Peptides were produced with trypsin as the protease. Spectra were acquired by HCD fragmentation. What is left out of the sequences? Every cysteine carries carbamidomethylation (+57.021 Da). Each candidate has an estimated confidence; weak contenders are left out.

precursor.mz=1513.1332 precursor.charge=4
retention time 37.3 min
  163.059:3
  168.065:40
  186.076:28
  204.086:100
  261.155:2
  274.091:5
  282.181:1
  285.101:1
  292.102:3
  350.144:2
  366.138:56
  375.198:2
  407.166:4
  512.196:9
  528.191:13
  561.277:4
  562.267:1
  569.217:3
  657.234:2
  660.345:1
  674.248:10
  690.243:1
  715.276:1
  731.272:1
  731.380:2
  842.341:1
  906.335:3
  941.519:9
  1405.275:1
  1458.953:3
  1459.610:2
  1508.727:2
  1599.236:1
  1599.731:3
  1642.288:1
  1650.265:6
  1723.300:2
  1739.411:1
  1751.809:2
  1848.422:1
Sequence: M(+15.99)HYDQSQPPYYN(+2952.05)VTAMNVPIAVWNGGK picked at isotope +1
Confidence: 90%
Calculated monoisotopic mass: 6047.4791 Da; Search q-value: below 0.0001; Measured neutral mass: 6048.504 Da (M+1 peak)
What each peak is: 168.065 oxonium HexNAc-2H2O; 186.076 oxonium HexNAc-H2O; 204.086 oxonium HexNAc; 261.155 y3; 274.091 oxonium NeuAc-H2O; 282.181 internal PIA; 285.101 b2; 292.102 oxonium NeuAc; 366.138 oxonium HexHexNAc; 375.198 y4; 512.196 oxonium HexHexNAcFuc; 528.191 oxonium Hex2HexNAc; 561.277 y5; 657.234 oxonium HexHexNAcNeuAc; 660.345 y6; 731.380 y7; 842.341 b7-CH4SO; 906.335 b7; 941.519 y9; 1650.265 Y1(2+); 1723.300 Y1+Fuc(2+); 1751.809 Y2(2+)